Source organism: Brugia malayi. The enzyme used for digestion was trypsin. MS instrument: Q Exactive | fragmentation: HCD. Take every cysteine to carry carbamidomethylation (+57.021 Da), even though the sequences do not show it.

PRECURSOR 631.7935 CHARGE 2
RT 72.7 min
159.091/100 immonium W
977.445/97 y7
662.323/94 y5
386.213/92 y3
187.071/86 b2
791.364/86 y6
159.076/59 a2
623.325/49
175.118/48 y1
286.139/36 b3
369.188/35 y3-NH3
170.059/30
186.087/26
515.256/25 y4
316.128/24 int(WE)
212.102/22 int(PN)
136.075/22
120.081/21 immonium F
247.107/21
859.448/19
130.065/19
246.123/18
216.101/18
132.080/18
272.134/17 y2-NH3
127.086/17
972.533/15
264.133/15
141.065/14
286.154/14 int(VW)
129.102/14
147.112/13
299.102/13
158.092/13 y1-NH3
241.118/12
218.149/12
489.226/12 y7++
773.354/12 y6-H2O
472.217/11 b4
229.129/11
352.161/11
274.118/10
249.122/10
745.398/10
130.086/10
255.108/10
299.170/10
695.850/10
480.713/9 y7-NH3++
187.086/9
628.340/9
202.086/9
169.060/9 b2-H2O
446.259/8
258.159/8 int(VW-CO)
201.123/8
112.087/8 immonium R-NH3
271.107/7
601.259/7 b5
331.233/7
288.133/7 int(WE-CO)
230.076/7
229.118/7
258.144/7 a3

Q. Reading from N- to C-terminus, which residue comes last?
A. Residue: arginine (R).

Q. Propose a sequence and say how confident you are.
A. DAVWEFEPNR (prob. 99%)
Probable second peptide in the scan: QYLNDALDLAK (2+, m/z 632.33): y1 147.11, y2 218.15, y3 331.23, y4 446.26, y8 859.45, y9 972.53